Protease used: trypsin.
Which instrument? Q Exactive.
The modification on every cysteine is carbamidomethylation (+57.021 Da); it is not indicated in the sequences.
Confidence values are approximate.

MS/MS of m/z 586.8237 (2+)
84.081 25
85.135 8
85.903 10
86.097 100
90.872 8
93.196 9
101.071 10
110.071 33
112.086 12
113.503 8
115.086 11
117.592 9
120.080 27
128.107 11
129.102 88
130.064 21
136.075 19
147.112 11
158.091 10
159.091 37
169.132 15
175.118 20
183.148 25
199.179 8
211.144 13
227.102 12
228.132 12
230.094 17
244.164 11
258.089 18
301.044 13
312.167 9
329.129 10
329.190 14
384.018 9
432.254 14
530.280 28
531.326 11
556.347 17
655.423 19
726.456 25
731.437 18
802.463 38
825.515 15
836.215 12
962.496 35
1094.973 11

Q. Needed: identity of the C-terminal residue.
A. R, arginine.

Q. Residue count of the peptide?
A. 11 residues.

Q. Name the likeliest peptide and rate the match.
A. LPCASLVVASR
Posterior probability: 99%

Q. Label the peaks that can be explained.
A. {"y1": 175.118, "y4": 432.254, "y5": 531.326, "y7": 731.437, "y8": 802.463, "y9": 962.496, "y10++": 530.280, "b2": 211.144, "y1-NH3": 158.091, "a2": 183.148, "internal-PCA": 329.129, "imm. L/I": 86.097, "imm. R-NH3": 112.086}

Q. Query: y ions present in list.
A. y1, y4, y5, y7, y8, y9 and y10.

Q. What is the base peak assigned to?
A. The peak at m/z 86.097 is imm. L/I: the immonium ion of leucine or isoleucine.

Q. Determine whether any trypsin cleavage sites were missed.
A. No site was missed.

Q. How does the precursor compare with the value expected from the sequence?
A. The calculated m/z is 586.8264, so the error is -4.7 ppm.